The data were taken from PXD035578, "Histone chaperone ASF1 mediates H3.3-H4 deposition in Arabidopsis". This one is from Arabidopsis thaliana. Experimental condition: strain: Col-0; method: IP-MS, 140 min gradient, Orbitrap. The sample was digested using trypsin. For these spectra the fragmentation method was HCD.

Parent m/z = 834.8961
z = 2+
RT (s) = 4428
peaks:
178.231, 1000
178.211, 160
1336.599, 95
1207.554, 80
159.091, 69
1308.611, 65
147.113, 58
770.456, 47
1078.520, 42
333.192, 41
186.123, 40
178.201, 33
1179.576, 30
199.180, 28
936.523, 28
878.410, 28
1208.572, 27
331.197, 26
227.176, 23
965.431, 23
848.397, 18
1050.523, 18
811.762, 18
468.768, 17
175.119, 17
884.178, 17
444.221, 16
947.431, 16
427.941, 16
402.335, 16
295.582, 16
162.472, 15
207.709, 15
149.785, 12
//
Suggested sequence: SNYRDELSLEEWK
Probability correct: 99%
Modifications: none
Theoretical neutral mass: 1667.7791 Da
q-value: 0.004
Neutral mass: 1667.778 Da
Assigned peaks: {"147.113": "y1", "159.091": "Imm-W", "333.192": "y2", "444.221": "y3-18", "965.431": "b8", "1050.523": "a9", "1078.520": "b9", "1207.554": "b10", "1308.611": "a11", "1336.599": "b11"}